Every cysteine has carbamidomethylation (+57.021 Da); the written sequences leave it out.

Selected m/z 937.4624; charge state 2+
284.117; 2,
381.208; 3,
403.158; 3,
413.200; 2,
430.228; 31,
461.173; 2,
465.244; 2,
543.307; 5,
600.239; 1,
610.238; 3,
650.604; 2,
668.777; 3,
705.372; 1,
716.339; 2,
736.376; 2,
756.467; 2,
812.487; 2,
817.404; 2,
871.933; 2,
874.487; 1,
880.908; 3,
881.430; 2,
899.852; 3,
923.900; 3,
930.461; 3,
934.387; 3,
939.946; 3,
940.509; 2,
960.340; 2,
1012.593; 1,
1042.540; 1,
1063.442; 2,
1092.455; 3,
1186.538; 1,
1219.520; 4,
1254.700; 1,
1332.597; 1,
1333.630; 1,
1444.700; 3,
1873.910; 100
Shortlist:
  IECGCKDAQGVLIPADK (0.90)
Modified residues: only the fixed ones; Molecular formula: C78H132N22O27S2; Monoisotopic mass: 1872.9074 Da; Precursor mass error: +1.5 ppm; Precursor neutral mass: 1872.910 Da
Peak annotations: 1873.910 p, 430.228 y4, 543.307 y5, 403.158 b3, 880.908 y16²⁺, 934.387 b8, 1444.700 b13, 736.376 y14²⁺, 413.200 y4-NH3, 812.487 y8, 1254.700 y12

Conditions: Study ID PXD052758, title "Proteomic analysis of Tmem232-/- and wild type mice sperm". Origin (species): Mus musculus. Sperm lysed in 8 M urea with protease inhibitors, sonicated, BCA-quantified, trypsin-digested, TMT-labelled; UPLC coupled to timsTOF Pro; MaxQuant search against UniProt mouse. Experimental condition: material: sperm from caudal epididymis; time: 8 weeks old; multiplexed genotypes: Tmem232 knockout and wild type. Proteins were cut into peptides with trypsin. Spectra from timsTOF Pro. Multiply charged fragments may be listed at their singly charged m/z, since the data were charge-deconvoluted.